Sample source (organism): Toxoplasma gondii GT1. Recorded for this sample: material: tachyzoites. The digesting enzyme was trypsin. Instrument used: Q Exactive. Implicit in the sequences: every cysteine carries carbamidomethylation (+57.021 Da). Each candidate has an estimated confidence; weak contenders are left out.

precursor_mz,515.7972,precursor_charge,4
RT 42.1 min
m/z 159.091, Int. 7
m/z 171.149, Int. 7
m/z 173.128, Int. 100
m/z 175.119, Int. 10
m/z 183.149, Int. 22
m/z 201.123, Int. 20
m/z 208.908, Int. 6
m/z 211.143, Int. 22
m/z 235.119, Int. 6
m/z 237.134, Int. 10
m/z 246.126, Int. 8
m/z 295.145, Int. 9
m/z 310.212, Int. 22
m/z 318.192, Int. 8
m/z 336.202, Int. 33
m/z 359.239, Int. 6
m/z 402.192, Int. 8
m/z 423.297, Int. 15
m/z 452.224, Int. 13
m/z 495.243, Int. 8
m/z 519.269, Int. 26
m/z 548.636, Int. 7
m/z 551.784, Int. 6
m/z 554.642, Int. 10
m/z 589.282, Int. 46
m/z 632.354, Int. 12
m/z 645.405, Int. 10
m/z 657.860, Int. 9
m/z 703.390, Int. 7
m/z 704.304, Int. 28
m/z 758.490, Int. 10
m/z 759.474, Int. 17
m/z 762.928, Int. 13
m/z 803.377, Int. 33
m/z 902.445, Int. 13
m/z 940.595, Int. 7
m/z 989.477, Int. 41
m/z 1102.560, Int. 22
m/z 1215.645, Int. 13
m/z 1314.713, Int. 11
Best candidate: TVVVHPIVLLSVVDHYNR
Confidence: 0.99
Modifications: none | Chemical formula: C95H154N26O25 | Monoisotopic mass: 2059.1578 Da | Error: +0.9 ppm | Explained intensity: 81% | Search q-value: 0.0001 | Source protein: Mov34/MPN/PAD-1 family protein (TGGT1_269250, A0A125YH11) | Protein positions: 35-52 | Neutral mass: 2059.160 Da
Ion assignments: a2 at 173.13 | y4 at 589.28 | y8 at 989.48 | y6 at 803.38 | internal-VVH at 336.20 | y5 at 704.30 | internal-PIV at 310.21 | y9 at 1102.56 | internal-PI-CO at 183.15 | internal-PI at 211.14 | b2 at 201.12 | internal-PIVL at 423.30 | y7 at 902.45 | y3 at 452.22 | y13 2+ at 762.93 | y10 at 1215.65 | y11 at 1314.71 | y1 at 175.12 | internal-VH at 237.13 | y14 3+ at 554.64 | y4 2+ at 295.15 | y11 2+ at 657.86 | y6 2+ at 402.19 | y8 2+ at 495.24 | b9-H2O at 940.60 | y9 2+ at 551.78 | internal-HP at 235.12